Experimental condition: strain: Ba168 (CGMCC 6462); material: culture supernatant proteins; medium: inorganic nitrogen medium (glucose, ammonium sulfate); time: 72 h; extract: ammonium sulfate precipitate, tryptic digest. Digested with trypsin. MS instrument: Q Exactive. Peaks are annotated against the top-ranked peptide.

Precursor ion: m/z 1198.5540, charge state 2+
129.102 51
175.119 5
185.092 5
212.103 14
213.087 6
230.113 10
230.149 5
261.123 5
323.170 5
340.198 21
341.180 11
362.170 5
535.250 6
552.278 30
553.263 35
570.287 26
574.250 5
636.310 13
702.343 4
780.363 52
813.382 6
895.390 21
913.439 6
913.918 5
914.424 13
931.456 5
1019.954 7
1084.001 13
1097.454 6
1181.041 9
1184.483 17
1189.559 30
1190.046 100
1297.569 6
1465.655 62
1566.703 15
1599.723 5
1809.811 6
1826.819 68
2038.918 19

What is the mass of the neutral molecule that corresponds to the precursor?
It comes to 2395.093 Da, via (m/z − 1.00728) × 2.

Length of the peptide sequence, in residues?
22 amino acid residues.

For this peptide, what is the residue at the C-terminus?
That is arginine (R).

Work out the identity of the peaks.
175.12 [y1] | 185.09 [SP internal] | 212.10 [b2-H2O] | 213.09 [b2-NH3] | 230.11 [b2] | 230.15 [TK internal] | 261.12 [PY internal] | 340.20 [b3-H2O] | 341.18 [b3-NH3] | 362.17 [PYT internal] | 552.28 [b5-H2O] | 553.26 [b5-NH3] | 570.29 [b5] | 574.25 [PDPYT internal] | 636.31 [y5] | 780.36 [y7] | 813.38 [b7-NH3] | 895.39 [y8] | 913.44 [b8-H2O] | 913.92 [y17^2] | 914.42 [b8-NH3] | 931.46 [b8] | 1019.95 [y19^2] | 1084.00 [y20^2] | 1097.45 [y10] | 1184.48 [y11] | 1189.56 [p-H2O^2] | 1190.05 [p-NH3^2] | 1297.57 [y12] | 1465.66 [y14] | 1566.70 [y15] | 1599.72 [b15-NH3] | 1826.82 [y17]

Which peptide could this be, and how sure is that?
QTKPDPYTPALSSDDGSPYSNR, 0.99

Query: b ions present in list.
b2, b5 and b8.

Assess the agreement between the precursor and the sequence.
The computed m/z is 1198.5537; the error is therefore +0.3 ppm.